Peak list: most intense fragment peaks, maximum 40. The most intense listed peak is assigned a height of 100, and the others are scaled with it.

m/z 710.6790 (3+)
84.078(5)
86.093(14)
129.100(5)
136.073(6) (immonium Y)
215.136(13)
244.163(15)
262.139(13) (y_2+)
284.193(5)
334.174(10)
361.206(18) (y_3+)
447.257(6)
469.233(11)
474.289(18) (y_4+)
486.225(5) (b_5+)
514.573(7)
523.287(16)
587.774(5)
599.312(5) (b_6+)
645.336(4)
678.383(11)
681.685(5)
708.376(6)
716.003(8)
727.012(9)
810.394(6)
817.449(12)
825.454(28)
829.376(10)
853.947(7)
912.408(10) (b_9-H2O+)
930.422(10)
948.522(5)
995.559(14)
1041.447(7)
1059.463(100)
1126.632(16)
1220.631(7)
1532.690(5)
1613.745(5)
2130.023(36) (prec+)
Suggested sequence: KQGGDIDDTELIYGIIVDK with a calcium ion in place of two protons (+37.947 Da) (unlocalised)
Certainty: about even, 40%
Runners-up: other [about even, 60%]
Measured neutral mass: 2129.015 Da

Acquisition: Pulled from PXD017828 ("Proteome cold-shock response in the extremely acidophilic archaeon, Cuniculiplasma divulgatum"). Sample: Cuniculiplasma divulgatum. The peptides come from proteins digested with trypsin.